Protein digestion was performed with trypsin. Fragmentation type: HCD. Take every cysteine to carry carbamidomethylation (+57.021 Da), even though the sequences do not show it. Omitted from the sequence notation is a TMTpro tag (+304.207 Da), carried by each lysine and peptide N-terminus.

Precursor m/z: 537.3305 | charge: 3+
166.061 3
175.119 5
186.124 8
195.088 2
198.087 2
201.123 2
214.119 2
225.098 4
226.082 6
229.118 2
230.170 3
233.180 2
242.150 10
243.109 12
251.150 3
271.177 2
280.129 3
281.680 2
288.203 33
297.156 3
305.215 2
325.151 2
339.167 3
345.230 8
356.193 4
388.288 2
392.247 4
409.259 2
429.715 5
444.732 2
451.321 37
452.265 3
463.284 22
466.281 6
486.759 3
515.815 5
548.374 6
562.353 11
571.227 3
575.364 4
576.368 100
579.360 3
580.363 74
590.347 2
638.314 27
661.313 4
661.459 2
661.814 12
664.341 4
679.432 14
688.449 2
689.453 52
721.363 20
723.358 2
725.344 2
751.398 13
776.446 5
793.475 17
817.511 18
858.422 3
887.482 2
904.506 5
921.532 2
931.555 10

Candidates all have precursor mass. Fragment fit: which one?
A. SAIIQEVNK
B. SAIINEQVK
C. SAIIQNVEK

SAIIQNVEK, candidate C. The b and y ion matches total 8 for A, 6 for B and 11 for C.

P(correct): 99%
Assignments: int. NV-CO at 186.124, int. VE-CO at 201.123, int. NV at 214.119, int. VE at 229.118, int. IQ at 242.150, int. QN at 243.109, y2-H2O++ at 281.680, whole tag at 305.215, int. IQN at 356.193, b1 at 392.247, y1 at 451.321, y5-H2O++ at 452.265, b2 at 463.284, a3 at 548.374, y2-H2O at 562.353, b3 at 576.368, y2 at 580.363, a4 at 661.459, y3 at 679.432, b4 at 689.453, y4-NH3 at 776.446, y4 at 793.475, b5 at 817.511, y5-NH3 at 904.506, y5 at 921.532, b6 at 931.555